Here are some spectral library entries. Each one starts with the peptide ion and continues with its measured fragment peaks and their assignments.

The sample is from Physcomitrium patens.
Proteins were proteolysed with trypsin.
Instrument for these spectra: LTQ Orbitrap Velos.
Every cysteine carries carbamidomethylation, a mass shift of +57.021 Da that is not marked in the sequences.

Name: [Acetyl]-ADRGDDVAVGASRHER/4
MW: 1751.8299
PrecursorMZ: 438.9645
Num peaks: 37
175.119 2 y1
444.183 1 internal DRGD
460.249 1
541.802 1
557.229 6 b5
559.210 5
600.274 3
638.301 2
655.303 3
667.328 3 y5-NH3
672.257 100 b6
707.406 1
737.374 5 y6-H2O
742.417 2
754.377 1 y14-NH3^2
755.391 2 y6
771.325 35 b7
795.386 15 y7-NH3
808.400 5
812.411 45 y7
814.371 6 a8
842.363 27 b8
881.429 2
894.456 3 y8-NH3
911.479 41 y8
965.492 3 y9-NH3
982.516 58 y9
1095.721 1
1113.731 2
1123.720 1
1182.604 2
1194.796 3
1195.618 1
1222.802 1
1240.797 4
1311.836 44
1639.784 6 y15
Reliability: very high, 99%

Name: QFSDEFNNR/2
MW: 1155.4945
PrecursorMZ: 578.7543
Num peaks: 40
230.129 4
231.112 6
248.139 4 a2
403.204 6 y3
460.180 3 b4-H2O
473.631 3
506.979 15
507.314 11
507.649 4
550.271 28 y4
562.329 10
564.342 4
569.748 39 precursor-H2O^2
645.364 10
661.310 9 y5-H2O
679.316 30 y5
690.907 3
709.332 4
709.957 3
728.449 4
746.418 7
749.472 4
764.427 6
794.344 31 y6
863.374 9
881.374 100 y7
1028.442 22 y8
1055.704 5
1120.478 8
1135.602 6
1138.213 5
1143.717 4
1153.641 74
1230.747 20
1343.832 18
1426.884 4
1444.873 20
1518.928 36
1541.934 16
1542.935 29
Reliability: very high, 99%

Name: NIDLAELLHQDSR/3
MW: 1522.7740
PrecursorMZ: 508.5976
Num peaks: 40
183.112 4
200.138 24 a2
201.085 4 internal AE
201.121 7 internal ID-CO
228.133 5 b2
229.117 8 internal ID
262.149 26 y2
300.153 6 internal DLA
314.169 7 internal LAE
321.649 8 y5^2
343.158 4 b3
377.178 6 y3
381.151 6 internal HQD
429.195 12 internal DLAE
505.233 26 y4
542.280 8
625.266 5 y5-NH3
632.332 6
642.291 95 y5
655.363 4
736.354 8
755.374 82 y6
802.434 4
807.394 9
868.457 83 y7
920.482 8
979.484 12
979.492 6 y8-H2O
997.496 85 y8
1007.489 7
1013.566 40
1035.504 25
1068.535 100 y9
1078.514 22
1181.618 13 y10
1296.643 34 y11
1419.695 5
1419.707 5
1475.665 5
1489.722 6
Reliability: very high, 99%